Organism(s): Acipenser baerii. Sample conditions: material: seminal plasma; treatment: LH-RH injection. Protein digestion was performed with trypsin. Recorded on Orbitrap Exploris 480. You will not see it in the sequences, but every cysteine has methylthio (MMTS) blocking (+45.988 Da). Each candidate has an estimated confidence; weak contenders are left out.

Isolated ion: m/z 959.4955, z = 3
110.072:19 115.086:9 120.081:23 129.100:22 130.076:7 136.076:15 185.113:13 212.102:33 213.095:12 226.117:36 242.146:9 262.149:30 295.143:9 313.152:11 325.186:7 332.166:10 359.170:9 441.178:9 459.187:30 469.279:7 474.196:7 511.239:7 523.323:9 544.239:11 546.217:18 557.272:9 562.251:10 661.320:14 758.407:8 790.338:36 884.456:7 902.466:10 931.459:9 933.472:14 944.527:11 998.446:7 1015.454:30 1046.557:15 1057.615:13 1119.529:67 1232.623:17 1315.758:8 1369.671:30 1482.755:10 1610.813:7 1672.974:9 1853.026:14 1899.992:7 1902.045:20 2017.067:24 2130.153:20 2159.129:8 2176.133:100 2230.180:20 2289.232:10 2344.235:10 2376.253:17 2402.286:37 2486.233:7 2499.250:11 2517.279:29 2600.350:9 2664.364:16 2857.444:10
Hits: {"TSSPQSLPQVLQQIHLPIVQQETCR": 0.90}
Error: -1.3 ppm | Share of listed intensity explained: 28% | Protein match: Prothrombin (EOD39_1097, A0A444UGT7) | Protein positions: 1426-1450 | Measured neutral mass: 2875.465 Da
Marked peaks: 110.072 imm(H), 313.152 SPQ internal, 325.186 PQV internal, 469.279 QVLQ internal, 1119.529 y(9), 1232.623 y(10), 1369.671 y(11), 1482.755 y(12), 1610.813 y(13), 2176.133 y(18), 2289.232 y(19), 2376.253 y(20)